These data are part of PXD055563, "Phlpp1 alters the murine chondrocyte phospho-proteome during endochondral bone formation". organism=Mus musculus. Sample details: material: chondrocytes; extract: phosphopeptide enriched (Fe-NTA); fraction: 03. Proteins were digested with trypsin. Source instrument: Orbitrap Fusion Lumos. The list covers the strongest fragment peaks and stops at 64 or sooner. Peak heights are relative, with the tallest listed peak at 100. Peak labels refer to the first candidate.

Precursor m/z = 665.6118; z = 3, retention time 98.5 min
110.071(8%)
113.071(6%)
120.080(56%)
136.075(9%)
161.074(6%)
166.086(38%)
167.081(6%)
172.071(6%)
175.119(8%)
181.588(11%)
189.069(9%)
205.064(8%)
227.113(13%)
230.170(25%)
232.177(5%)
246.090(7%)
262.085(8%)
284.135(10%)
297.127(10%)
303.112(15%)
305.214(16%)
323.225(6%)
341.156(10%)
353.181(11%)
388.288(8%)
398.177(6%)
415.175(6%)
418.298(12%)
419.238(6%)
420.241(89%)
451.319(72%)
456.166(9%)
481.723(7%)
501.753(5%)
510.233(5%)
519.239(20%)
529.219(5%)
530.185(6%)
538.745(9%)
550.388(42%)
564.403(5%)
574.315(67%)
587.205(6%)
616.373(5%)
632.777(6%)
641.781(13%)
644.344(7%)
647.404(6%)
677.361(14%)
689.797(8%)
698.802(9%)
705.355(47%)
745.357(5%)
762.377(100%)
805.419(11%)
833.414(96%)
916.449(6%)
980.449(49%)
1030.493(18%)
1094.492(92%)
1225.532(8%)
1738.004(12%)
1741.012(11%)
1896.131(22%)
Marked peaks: {"120.080": "imm(F)", "161.074": "int GM-CO", "166.086": "y1+", "172.071": "int GGG", "189.069": "int GM", "205.064": "int M[Oxidation]G", "246.090": "int GMG", "262.085": "int M[Oxidation]GG", "297.127": "y2+", "303.112": "int GGMG", "305.214": "whole tag", "420.241": "b1+", "574.315": "b3+", "677.361": "a4+", "705.355": "b4+", "762.377": "b5+", "805.419": "a6+", "833.414": "b6+", "916.449": "b7-CH4SO+", "980.449": "b7+", "1030.493": "b9-CH4SO+", "1094.492": "b9+", "1225.532": "b10+"}
Plausible peptides:
- [TMTpro]-DPGMGAM[Oxidation]GGMGGGMGGGMF | very high
Modifications: a TMTpro tag on the N-terminus and oxidation on M7; Bonds covered: 10 of 18; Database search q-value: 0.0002; Protein match: 60 kDa heat shock protein, mitochondrial (Hspd1, P63038); Location: 555-573; Protein's organism: Mus musculus